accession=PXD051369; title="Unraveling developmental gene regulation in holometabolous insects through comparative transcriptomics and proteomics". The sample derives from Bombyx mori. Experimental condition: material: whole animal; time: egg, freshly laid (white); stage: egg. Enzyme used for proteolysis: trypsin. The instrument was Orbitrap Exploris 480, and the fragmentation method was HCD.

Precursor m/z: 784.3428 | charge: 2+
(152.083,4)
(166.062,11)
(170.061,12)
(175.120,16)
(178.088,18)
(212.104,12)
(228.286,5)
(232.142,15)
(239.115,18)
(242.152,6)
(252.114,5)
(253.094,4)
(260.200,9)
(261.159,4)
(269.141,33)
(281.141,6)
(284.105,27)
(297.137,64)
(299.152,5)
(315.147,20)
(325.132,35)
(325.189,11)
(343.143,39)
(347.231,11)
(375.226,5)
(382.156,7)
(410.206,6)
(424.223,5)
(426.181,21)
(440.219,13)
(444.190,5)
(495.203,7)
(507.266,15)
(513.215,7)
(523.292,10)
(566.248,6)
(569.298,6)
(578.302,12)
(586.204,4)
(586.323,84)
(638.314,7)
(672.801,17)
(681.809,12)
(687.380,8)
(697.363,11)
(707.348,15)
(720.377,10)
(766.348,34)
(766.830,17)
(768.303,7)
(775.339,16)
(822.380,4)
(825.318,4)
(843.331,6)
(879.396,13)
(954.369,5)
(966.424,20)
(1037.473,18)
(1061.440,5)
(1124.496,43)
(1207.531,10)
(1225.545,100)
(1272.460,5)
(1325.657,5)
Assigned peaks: 260.200 is y2; 347.231 is y3; 507.266 is y4; 578.302 is y5; 707.348 is y6; 822.380 is y7; 879.396 is y8; 966.424 is y9; 1037.473 is y10; 1124.496 is y11; 1225.545 is y12; 681.809 is y13++; 343.143 is b2; 444.190 is b3; 1061.440 is b10; 1207.531 is y12-H2O; 672.801 is y13-H2O++; 325.132 is b2-H2O; 426.181 is b3-H2O; 513.215 is b4-H2O; 843.331 is b8-H2O; 178.088 is a1; 315.147 is a2; 775.339 is precursor-H2O++; 239.115 is internal-HT
Peptide matches:
1) [+42.0106]-YHTSASGDEAC[+57.0215]SLK, probability 0.85
Formula: C64H98N18O26S; Cleavages seen: 12 of 13; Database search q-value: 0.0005; Stretches of unproven order: L13-K14